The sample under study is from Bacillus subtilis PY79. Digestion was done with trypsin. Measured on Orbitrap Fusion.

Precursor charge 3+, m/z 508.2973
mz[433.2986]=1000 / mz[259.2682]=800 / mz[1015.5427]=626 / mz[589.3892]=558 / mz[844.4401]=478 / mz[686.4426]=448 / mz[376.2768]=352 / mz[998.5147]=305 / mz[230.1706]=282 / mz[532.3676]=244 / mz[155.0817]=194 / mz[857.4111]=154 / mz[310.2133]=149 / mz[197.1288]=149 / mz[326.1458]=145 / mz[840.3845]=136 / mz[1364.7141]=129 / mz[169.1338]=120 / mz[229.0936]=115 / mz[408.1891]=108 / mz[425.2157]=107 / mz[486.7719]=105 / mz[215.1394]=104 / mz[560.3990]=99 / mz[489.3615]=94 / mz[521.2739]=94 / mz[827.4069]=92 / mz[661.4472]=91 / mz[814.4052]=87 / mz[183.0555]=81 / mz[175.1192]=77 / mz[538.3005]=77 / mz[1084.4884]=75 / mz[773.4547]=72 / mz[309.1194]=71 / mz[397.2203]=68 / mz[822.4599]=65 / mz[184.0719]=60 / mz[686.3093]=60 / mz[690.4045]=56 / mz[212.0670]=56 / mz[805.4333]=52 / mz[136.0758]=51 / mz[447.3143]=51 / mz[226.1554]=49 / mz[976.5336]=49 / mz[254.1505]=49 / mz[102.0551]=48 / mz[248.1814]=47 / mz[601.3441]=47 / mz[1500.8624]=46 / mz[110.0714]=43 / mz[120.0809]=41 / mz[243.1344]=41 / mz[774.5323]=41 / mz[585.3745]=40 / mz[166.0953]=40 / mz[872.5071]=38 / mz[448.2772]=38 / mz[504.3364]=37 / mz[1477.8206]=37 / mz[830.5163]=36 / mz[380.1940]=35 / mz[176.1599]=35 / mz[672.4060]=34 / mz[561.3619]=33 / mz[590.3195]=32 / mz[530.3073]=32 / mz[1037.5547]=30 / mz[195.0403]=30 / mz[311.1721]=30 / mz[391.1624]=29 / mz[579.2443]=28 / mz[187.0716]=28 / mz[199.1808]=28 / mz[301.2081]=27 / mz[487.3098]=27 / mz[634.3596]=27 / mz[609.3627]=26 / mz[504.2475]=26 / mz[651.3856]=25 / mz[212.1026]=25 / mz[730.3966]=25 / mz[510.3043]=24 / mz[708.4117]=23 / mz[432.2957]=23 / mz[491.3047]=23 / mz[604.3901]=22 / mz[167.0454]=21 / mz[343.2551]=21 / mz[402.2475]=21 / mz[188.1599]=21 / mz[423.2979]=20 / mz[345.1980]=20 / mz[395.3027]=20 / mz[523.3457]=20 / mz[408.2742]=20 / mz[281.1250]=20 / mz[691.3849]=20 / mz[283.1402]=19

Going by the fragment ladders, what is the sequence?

Neutral mass 1521.870 Da (precursor m/z 508.2973, 3+).

From the C-terminus, the y series, with water plus one proton (19.018) as its origin:
y1 376.2768: +357.2590 = K(+229.16)
y2 433.2986: +57.0218 = G
y3 532.3676: +99.0690 = V
y4 589.3892: +57.0216 = G
y5 686.4426: +97.0534 = P
y(n) 872.5071: +186.0645 = perhaps W, or A + D, or E + G (order unknown)
From the last y ion to the whole peptide (MH+): 650.37 = a gap that this step does not resolve

We read the b series from the N-terminus, starting from a proton (1.007):
b2 229.0936: +228.0863 = perhaps M + P, or N + N (order unknown)
b3 326.1458: +97.0522 = P
b4 425.2157: +99.0699 = V
b5 538.3005: +113.0848 = L/I
b6 651.3856: +113.0851 = L/I
b7 708.4117: +57.0261 = G

Across the two ladders, b 708.4117 to the complement of y 686.4426: 129.03 = E

These singly charged ions give only part of the sequence: [gap 228.0863]PVLLGEPGVGK[+229.1629]. L stands for leucine or isoleucine, which have the same mass.

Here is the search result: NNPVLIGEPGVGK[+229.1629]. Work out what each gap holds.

The gap of 228.0863 is NN, calculated 228.086.
The peptide's calculated mass is 1521.872 Da.

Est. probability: 99%
Fragment ions:
- 102.0551: immonium E
- 212.0670: b2-NH3
- 229.0936: b2
- 230.1706: whole tag
- 254.1505: PGV internal
- 309.1194: b3-NH3
- 310.2133: PVL internal
- 311.1721: NPV internal
- 326.1458: b3
- 376.2768: y1
- 397.2203: a4
- 408.1891: b4-NH3
- 423.2979: PVLI internal
- 425.2157: b4
- 433.2986: y2
- 510.3043: a5
- 521.2739: b5-NH3
- 532.3676: y3
- 538.3005: b5
- 589.3892: y4
- 609.3627: PVLIGE internal
- 634.3596: b6-NH3
- 651.3856: b6
- 686.4426: y5
- 691.3849: b7-NH3
- 708.4117: b7
- 872.5071: y7